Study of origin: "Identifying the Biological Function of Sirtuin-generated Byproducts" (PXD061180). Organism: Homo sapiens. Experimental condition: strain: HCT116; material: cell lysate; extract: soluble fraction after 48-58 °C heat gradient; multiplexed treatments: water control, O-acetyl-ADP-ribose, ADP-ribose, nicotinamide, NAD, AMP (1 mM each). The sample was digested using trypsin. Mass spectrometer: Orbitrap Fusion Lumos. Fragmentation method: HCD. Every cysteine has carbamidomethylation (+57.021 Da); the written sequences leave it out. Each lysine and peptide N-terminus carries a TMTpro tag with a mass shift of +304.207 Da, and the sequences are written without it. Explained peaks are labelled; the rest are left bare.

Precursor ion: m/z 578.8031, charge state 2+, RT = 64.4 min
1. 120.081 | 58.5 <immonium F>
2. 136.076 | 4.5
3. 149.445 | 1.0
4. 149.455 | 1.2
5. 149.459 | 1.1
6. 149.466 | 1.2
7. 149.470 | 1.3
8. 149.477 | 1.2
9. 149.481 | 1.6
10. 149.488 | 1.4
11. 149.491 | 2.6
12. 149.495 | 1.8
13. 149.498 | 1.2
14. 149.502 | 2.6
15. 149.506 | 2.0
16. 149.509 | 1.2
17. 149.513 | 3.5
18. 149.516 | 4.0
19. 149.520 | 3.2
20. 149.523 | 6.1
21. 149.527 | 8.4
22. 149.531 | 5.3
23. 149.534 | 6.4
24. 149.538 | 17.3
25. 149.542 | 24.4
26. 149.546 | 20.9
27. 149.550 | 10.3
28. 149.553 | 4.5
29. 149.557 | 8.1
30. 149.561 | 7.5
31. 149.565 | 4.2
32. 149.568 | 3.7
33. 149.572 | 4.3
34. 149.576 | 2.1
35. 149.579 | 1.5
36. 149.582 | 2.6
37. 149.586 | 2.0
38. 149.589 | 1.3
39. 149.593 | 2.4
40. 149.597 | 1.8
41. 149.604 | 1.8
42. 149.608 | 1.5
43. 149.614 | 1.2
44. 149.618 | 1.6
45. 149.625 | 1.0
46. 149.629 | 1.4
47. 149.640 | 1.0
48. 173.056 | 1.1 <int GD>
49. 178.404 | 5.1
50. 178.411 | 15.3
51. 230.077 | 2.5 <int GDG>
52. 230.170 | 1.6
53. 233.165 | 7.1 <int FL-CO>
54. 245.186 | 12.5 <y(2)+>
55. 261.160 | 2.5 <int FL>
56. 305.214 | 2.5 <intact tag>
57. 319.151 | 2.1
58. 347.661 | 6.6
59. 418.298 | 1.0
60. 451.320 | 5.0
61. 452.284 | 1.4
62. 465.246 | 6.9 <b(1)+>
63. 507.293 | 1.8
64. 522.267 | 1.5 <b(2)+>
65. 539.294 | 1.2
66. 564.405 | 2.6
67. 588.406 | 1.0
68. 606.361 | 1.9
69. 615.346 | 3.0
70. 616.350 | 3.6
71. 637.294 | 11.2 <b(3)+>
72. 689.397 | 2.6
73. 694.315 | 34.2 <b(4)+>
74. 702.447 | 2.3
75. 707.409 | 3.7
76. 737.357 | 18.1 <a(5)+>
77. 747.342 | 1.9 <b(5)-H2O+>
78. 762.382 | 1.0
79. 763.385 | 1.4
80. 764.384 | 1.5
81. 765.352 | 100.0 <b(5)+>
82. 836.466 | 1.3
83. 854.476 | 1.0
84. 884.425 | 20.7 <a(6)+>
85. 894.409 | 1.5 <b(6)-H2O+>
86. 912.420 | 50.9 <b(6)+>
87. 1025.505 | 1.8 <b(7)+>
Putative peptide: CGDGAFLL
Certainty: confident
Theoretical neutral mass: 1155.5919 Da
Explained intensity: 56%
Precursor neutral mass: 1155.592 Da
Residues whose order the peaks leave open: none